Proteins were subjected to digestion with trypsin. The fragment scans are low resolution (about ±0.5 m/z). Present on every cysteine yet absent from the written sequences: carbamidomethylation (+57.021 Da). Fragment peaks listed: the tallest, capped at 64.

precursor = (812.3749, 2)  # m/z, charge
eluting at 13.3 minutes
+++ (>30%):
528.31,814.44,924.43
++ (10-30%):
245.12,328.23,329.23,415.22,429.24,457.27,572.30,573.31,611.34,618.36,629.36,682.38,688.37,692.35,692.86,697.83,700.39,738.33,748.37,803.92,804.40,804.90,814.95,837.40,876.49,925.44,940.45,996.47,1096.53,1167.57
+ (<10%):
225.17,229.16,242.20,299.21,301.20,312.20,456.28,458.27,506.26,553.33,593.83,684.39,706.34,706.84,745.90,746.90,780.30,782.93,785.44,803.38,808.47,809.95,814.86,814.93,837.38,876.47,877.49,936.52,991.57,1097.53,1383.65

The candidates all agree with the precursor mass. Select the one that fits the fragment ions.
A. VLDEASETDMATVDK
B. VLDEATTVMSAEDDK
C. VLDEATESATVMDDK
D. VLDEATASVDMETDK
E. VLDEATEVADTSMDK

Option D: VLDEATASVDMETDK. The matched b and y ions number 6 for A, 8 for B, 7 for C, 11 for D and 7 for E.

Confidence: 99%
Ions assigned: 738.33: y6 | 837.40: y7 | 924.43: y8 | 1096.53: y10 | 1167.57: y11 | 706.34: y13^2 | 328.23: b3 | 457.27: b4 | 528.31: b5 | 629.36: b6 | 700.39: b7 | 245.12: y2-NH3 | 611.34: b6-H2O | 682.38: b7-H2O | 429.24: a4 | 803.38: prec-H2O^2 | 458.27: b4+i | 925.44: y8+i | 1097.53: y10+i